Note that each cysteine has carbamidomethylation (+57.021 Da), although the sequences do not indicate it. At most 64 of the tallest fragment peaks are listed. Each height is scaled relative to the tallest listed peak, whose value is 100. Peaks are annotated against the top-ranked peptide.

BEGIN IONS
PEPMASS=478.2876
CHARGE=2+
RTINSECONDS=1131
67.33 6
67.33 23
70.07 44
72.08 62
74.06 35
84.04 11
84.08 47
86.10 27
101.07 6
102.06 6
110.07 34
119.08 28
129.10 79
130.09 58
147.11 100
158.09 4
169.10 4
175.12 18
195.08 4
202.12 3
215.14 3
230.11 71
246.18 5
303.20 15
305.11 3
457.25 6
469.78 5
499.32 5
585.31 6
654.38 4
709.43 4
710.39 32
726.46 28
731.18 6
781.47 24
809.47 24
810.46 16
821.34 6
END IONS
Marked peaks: [(147.11, "y(1)"), (129.10, "y(1)-H2O"), (230.11, "b(2)"), (72.08, "imm(V)"), (130.09, "y(1)-NH3"), (84.08, "imm(K-NH3)"), (70.07, "imm(P)"), (74.06, "a(1)"), (710.39, "b(7)"), (726.46, "y(7)"), (781.47, "a(8)"), (809.47, "b(8)"), (303.20, "y(3)"), (84.04, "imm(Q-NH3)"), (101.07, "imm(Q)"), (457.25, "b(4)"), (499.32, "y(5)"), (246.18, "y(2)"), (469.78, "precursor-NH3++"), (709.43, "y(7)-NH3"), (202.12, "a(2)")]
Sequence: TQARPVGVK, probability 99%
Precursor error: -0.4 ppm
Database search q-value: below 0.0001
Protein: Activator of 90 kDa heat shock protein ATPase homolog 1 (AHSA1, O95433)
Location: 195-203
Taxon: Homo sapiens
Neutral mass: 954.561 Da
Order not shown by the fragments: T1-Q2, A3-R4, P5-V6

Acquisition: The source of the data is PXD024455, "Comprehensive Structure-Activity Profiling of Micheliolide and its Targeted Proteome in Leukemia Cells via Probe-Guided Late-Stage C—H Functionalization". Organism(s): Homo sapiens. Experimental condition: strain: M9-ENL1; material: cell lysate; extract: neutravidin pull-down with biotinylated micheliolide probe. The proteins were cleaved with trypsin. The mass spectrometer used was Q Exactive Plus, with HCD as the fragmentation method.